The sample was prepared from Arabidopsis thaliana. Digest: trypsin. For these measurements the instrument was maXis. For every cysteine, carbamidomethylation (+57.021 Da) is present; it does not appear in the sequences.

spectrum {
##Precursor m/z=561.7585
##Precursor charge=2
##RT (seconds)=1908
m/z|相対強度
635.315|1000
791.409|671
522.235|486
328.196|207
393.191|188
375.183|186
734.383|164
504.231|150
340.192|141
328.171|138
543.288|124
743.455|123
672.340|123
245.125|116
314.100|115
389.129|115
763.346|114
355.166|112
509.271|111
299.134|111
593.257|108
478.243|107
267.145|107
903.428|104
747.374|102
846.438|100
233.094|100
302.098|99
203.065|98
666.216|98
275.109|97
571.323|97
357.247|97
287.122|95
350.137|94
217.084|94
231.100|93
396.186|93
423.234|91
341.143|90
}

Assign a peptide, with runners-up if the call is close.
DSEGVIEMSR (0.99)

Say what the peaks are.
203.065 (b2), 245.125 (y2-17), 314.100 (b3-18), 375.183 (y3-18), 389.129 (b4), 393.191 (y3), 504.231 (y4-18), 522.235 (y4), 635.315 (y5), 734.383 (y6), 791.409 (y7), 903.428 (y8-17)

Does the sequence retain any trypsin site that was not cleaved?
None present.

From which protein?
Protein ABC transporter 1, mitochondrial (ABC1, Q9SBB2), residues 498 to 507; number of other genes with the same peptide: 2.

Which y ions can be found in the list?
y3, y4, y5, y6 and y7.

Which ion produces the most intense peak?
The ion y5 accounts for m/z 635.315: the last 5 residues (IEMSR), charge 1+.